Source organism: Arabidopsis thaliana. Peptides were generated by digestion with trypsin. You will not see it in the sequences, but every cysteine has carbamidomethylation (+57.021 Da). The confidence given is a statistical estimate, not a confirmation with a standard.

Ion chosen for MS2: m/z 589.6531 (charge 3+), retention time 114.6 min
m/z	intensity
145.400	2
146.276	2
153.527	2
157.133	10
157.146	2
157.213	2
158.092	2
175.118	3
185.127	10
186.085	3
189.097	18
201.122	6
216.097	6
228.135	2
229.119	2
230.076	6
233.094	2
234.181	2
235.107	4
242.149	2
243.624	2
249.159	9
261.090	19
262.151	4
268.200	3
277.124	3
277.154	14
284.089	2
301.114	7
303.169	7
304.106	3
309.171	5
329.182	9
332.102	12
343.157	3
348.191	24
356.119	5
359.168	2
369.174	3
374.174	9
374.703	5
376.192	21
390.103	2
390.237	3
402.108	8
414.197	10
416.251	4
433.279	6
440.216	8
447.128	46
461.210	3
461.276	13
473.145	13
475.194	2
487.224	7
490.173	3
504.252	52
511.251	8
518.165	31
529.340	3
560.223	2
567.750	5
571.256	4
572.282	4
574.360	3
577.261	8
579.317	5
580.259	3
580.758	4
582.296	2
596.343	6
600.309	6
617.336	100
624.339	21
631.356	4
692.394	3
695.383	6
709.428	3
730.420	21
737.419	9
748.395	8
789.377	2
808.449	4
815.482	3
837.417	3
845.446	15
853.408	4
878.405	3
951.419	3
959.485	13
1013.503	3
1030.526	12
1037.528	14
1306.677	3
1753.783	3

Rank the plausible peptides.
1. LAYLYLANDILQNSR	99%

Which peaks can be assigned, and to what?
a2: 157.133
y1-NH3: 158.092
y1: 175.118
b2: 185.127
internal AN: 186.085
internal DI-CO: 201.122
internal DI: 229.119
internal ND: 230.076
internal AY: 235.107
internal LQ: 242.149
y4-H2O²⁺: 243.624
internal YL-CO: 249.159
y2: 262.151
internal YL: 277.154
internal AND: 301.114
y5²⁺: 309.171
b3: 348.191
y3-NH3: 359.168
y3: 376.192
internal LYL: 390.237
internal LAND: 414.197
a4: 433.279
internal YLY: 440.216
b4: 461.276
y4-NH3: 487.224
y4: 504.252
internal AYLY: 511.251
a5: 596.343
y5-NH3: 600.309
y5: 617.336
b5: 624.339
a6: 709.428
y6: 730.420
b6: 737.419
y7: 845.446
y8: 959.485
y9-NH3: 1013.503
y9: 1030.526
b9: 1037.528
y11: 1306.677

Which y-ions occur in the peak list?
y1, y2, y3, y4, y5, y6, y7, y8, y9 and y11.